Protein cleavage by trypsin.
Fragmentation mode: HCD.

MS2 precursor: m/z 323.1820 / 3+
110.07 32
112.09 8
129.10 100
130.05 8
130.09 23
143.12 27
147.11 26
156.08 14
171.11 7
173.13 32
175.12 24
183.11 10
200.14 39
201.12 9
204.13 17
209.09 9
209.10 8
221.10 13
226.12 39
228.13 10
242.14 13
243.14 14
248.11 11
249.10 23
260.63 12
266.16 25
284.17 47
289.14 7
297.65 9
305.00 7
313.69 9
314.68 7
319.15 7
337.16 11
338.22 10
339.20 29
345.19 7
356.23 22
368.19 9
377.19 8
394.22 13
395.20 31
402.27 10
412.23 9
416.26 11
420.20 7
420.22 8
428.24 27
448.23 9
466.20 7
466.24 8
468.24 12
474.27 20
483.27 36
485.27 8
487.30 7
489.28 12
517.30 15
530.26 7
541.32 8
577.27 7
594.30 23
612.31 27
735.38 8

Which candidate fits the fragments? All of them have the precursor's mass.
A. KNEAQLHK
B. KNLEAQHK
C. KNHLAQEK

B, that is, KNLEAQHK. Matching the b and y ions to the spectrum gives 4 for A, 10 for B and 3 for C.

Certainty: secure
Fragment ions:
ion	m/z
H immonium	110.07
y1-H2O	129.10
y1-NH3	130.09
y1	147.11
b2-NH3	226.12
y4²⁺	242.14
b2	243.14
y2-H2O	266.16
y2	284.17
y5-H2O²⁺	297.65
internal AQH	337.16
b3-H2O	338.22
b3-NH3	339.20
b3	356.23
y3-H2O	394.22
y3-NH3	395.20
y3	412.23
y7²⁺	420.22
internal EAQH	466.20
y4-NH3	466.24
b4-NH3	468.24
y4	483.27
b4	485.27
y5-H2O	594.30
y5	612.31